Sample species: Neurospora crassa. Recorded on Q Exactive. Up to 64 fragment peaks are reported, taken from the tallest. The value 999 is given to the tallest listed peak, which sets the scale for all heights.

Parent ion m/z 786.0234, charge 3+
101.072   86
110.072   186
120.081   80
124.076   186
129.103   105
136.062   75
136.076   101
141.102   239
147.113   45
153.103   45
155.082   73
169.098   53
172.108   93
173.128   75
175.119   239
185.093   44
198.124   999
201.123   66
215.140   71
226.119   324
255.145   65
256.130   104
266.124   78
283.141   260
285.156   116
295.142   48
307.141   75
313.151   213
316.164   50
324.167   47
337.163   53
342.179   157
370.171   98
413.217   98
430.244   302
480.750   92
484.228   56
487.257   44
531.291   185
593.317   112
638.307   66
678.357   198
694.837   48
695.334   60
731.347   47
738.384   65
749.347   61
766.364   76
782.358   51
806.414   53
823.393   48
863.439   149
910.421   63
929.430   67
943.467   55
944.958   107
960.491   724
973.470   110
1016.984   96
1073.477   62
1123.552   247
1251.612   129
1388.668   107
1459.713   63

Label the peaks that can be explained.
y(9)	960.491
b(3)-H3PO4	226.119
y(4)	430.244
internal-PGQ	283.141
y(10)	1123.552
y(1)	175.119
b(4)-H3PO4	313.151
y(6)	678.357
immonium H	110.072
y(5)	531.291
y(8)	863.439
y(11)	1251.612
y(18)++	973.470
y(12)	1388.668
y(17)++	944.958
internal-PSA	256.130
immonium Y	136.076
b(5)-H3PO4	370.171
y(4)-NH3	413.217
y(19)++	1016.984
y(9)++	480.750
immonium Q	101.072
immonium F	120.081
internal-HQ	266.124
internal-GP	155.082
internal-PGQFAH	638.307
y(13)	1459.713
y(12)++ 13C	695.334
internal-QFAH	484.228
y(9)-NH3	943.467
y(7)	806.414
internal-AHQ	337.163
y(3)-NH3	316.164
y(12)++	694.837
internal-PS	185.093

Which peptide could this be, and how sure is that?
GS[Phospho]VSGPGQFAHQYPGQFTPSAR (85%); alternatively GSVS[Phospho]GPGQFAHQYPGQFTPSAR (15%)
The doubt is over which residue is modified.

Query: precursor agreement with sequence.
Calc. m/z 786.0217, error +2.1 ppm.

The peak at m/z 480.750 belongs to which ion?
m/z 480.750 corresponds to y(9)++, i.e. the last 9 residues (PGQFTPSAR), charge 2+.

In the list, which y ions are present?
y1, y4, y5, y6, y7, y8, y9, y10, y11, y12, y13, y17, y18 and y19.